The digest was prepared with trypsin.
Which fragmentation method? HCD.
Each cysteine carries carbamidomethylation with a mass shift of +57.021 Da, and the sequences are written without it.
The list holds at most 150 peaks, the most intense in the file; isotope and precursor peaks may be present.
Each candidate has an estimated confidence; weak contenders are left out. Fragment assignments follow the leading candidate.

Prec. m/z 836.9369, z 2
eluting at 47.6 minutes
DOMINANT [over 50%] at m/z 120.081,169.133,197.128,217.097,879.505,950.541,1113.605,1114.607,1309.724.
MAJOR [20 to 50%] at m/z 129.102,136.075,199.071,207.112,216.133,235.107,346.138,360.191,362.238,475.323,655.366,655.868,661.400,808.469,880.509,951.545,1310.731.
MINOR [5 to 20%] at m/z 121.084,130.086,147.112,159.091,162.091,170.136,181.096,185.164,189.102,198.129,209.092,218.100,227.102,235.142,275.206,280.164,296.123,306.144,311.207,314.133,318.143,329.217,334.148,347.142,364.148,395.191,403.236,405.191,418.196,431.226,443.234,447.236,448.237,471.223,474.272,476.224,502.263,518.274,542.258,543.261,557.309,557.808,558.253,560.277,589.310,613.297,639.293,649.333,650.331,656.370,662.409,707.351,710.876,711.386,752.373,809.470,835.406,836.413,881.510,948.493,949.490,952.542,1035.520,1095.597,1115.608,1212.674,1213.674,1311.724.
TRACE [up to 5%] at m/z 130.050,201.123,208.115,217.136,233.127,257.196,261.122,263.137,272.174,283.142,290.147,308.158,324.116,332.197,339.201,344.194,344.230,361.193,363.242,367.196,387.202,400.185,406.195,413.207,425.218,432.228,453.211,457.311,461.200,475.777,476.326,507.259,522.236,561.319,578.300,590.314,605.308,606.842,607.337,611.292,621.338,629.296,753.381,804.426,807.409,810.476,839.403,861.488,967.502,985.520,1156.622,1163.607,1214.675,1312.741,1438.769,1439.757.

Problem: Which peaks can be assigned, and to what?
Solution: {"120.081": "imm(F)", "121.084": "imm(F) 13C", "129.102": "y1-18", "130.086": "y1-17", "136.075": "imm(Y)", "147.112": "y1", "159.091": "imm(W)", "169.133": "internal PV-28", "170.136": "internal PV-28 13C", "197.128": "internal PV", "198.129": "internal PV 13C", "201.123": "internal LS", "207.112": "a2", "208.115": "a2 13C", "209.092": "internal EP-18", "216.133": "internal SK", "217.097": "b2-18", "217.136": "internal SK 13C", "218.100": "b2-18 13C", "227.102": "internal EP", "235.107": "b2", "235.142": "internal VY-28", "257.196": "y2-18", "263.137": "internal VY", "275.206": "y2", "290.147": "internal AAF", "296.123": "internal SEP-18", "306.144": "internal YAA", "311.207": "internal LSK-18", "314.133": "internal SEP", "329.217": "internal LSK", "344.230": "y3-18", "346.138": "b3-18", "347.142": "b3-18 13C", "360.191": "internal PVY", "361.193": "internal PVY 13C", "362.238": "y3", "363.242": "y3 13C", "364.148": "b3", "387.202": "internal WLS", "405.191": "internal AFW", "406.195": "internal AFW 13C", "431.226": "internal PVYA", "432.228": "internal PVYA 13C", "447.236": "internal FWL", "453.211": "internal YAAF", "457.311": "y4-18", "461.200": "b4", "475.323": "y4", "475.777": "y8(2+)", "476.224": "internal AAFW", "476.326": "y4 13C", "502.263": "internal PVYAA", "518.274": "internal AFWL", "542.258": "b5-18", "543.261": "b5-18 13C", "557.309": "y9(2+)", "557.808": "y9(2+) 13C", "606.842": "y10(2+)", "649.333": "internal PVYAAF", "650.331": "internal PVYAAF 13C", "655.366": "y11(2+)", "655.868": "y11(2+) 13C", "656.370": "y11(2+) 13C2", "661.400": "y5", "662.409": "y5 13C", "710.876": "y12-18(2+)", "808.469": "y6", "809.470": "y6 13C", "810.476": "y6 13C2", "861.488": "y7-18", "879.505": "y7", "880.509": "y7 13C", "881.510": "y7 13C2", "950.541": "y8", "951.545": "y8 13C", "952.542": "y8 13C2", "1095.597": "y9-18", "1113.605": "y9", "1114.607": "y9 13C", "1115.608": "y9 13C2", "1212.674": "y10", "1213.674": "y10 13C", "1214.675": "y10 13C2", "1309.724": "y11", "1310.731": "y11 13C", "1311.724": "y11 13C2", "1438.769": "y12"}

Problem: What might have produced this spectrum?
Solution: FSEPVYAAFWLSKK, 99%

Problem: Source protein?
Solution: Tripartite motif-containing protein 16-like protein (TRIM16L, Q309B1), residues 310 to 323; the same sequence is also encoded elsewhere (other genes: 1).